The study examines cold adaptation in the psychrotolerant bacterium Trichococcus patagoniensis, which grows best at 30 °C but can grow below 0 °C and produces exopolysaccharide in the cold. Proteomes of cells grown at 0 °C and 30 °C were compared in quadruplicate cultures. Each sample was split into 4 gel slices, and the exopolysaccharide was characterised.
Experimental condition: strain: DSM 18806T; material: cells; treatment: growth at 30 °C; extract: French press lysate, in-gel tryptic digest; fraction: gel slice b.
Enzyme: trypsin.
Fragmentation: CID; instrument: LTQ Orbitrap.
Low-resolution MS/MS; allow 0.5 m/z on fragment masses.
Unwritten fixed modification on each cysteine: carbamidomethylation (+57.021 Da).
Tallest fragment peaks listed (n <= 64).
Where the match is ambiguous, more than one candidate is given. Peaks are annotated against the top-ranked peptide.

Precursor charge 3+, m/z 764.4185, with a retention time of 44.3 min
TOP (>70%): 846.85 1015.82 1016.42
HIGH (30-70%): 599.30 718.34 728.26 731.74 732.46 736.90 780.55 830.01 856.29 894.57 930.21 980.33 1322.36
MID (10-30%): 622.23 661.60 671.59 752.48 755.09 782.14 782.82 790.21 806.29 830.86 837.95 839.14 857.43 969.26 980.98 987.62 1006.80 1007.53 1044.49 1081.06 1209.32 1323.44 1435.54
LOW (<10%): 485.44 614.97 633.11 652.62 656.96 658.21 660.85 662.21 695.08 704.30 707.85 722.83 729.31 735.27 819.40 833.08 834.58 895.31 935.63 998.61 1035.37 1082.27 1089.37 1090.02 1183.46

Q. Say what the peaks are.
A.
599.30	y6
633.11	b6
661.60	b12^2
704.30	a7
718.34	b13^2
728.26	y7
729.31	y7 13C
732.46	b7
736.90	y13^2
780.55	y14^2
782.14	b14^2
819.40	b8
830.01	y15^2
837.95	b15-H2O^2
846.85	b15^2
856.29	y8
857.43	y8 13C
894.57	y16^2
895.31	b16^2
930.21	y17^2
969.26	y9
980.33	y18^2
987.62	b18^2
1016.42	y19^2
1035.37	b19-H2O^2
1044.49	b19^2
1089.37	y20^2
1209.32	b11
1322.36	b12
1323.44	b12 13C
1435.54	b13

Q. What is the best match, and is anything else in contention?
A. IFATAEVSFDKIIQEPLANGK (high, 99%)

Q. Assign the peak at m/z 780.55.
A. The identity of the m/z 780.55 peak is y14^2: the last 14 residues (SFDKIIQEPLANGK), charge 2+.

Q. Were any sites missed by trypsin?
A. 1 found, after K11.